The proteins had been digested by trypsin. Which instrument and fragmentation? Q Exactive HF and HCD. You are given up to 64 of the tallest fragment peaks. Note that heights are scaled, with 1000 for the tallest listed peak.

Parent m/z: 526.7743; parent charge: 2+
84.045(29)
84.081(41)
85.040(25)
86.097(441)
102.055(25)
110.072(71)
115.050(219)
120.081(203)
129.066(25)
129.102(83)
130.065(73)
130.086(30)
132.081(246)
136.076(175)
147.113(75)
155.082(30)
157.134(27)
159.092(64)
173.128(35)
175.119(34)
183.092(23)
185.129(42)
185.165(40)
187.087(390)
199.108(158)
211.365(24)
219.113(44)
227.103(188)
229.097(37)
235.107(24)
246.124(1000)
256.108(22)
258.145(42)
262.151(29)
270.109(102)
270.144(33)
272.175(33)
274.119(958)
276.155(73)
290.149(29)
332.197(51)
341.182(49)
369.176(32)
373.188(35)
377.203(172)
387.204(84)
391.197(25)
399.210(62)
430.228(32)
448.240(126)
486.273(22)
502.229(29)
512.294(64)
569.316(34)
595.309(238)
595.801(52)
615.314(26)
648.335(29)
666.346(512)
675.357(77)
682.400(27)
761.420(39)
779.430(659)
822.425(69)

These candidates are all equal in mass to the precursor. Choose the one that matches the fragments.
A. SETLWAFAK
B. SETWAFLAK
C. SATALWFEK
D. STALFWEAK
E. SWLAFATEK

E: SWLAFATEK. Matched b and y ions stand at 1 for A, 1 for B, 2 for C, 1 for D and 9 for E.

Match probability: 0.99
Matched peaks: immonium E-H2O at 84.045, immonium K-NH3 at 84.081, immonium L/I at 86.097, immonium E at 102.055, immonium F at 120.081, y1-H2O at 129.102, y1-NH3 at 130.086, y1 at 147.113, internal LA-CO at 157.134, immonium W at 159.092, internal LA at 185.129, internal AF at 219.113, a2 at 246.124, b2-H2O at 256.108, y2-H2O at 258.145, b2 at 274.119, y2 at 276.155, internal AFA at 290.149, internal LAF at 332.197, y3 at 377.203, b3 at 387.204, internal AFAT at 391.197, y4-H2O at 430.228, y4 at 448.240, y5 at 595.309, y6-H2O at 648.335, y6 at 666.346, y7-H2O at 761.420, y7 at 779.430